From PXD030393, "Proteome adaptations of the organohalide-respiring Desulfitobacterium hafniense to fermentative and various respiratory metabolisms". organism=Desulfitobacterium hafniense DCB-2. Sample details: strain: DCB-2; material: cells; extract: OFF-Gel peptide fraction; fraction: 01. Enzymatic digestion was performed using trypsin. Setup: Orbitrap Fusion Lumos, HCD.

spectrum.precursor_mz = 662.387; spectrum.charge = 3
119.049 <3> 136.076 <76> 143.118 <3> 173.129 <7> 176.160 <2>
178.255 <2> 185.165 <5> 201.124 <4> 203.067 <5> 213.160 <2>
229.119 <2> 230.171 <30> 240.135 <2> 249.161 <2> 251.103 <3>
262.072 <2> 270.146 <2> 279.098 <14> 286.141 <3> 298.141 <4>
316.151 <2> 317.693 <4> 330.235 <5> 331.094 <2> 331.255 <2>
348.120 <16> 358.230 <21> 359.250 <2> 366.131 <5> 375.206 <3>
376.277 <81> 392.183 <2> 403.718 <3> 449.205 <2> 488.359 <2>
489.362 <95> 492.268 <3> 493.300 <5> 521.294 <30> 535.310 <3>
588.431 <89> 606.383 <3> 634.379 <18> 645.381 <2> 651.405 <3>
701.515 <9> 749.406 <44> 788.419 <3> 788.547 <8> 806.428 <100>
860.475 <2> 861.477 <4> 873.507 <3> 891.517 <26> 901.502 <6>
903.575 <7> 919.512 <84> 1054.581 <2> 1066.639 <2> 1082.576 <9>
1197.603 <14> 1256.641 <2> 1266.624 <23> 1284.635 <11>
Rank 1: [TMT6plex]-QYLDGLYDSIVLK[TMT6plex] [0.99]
Theoretical neutral mass: 1984.1287 Da; Bonds covered: 12 of 12; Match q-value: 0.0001
What each peak is: b(5) (806.428), y(2) (489.362), y(3) (588.431), b(6) (919.512), y(1) (376.277), imm Y (136.076), b(4) (749.406), b(2) (521.294), tag ion (230.171), a(6) (891.517), b(9)-H2O (1266.624), b(1) (358.230), b(3) (634.379), int(YDS-H2O) (348.120), b(8) (1197.603), int(YD) (279.098), b(9) (1284.635), y(4) (701.515), b(7) (1082.576), y(5) (788.547), y(6) (903.575), int(SI-CO) (173.129), b(6)-H2O (901.502), int(IV-CO) (185.165), int(YDS) (366.131), a(2) (493.300), a(1) (330.235), int(DS) (203.067), int(DSI-H2O) (298.141), int(SI) (201.124), int(YD-CO) (251.103), a(3) (606.383), int(LDG) (286.141), b(5)-H2O (788.419), a(9) (1256.641), a(7) (1054.581), int(YLD) (392.183), y(1)-NH3 (359.250), int(IV) (213.160), int(DSI) (316.151), int(LD) (229.119), y(7) (1066.639), int(YLDG) (449.205)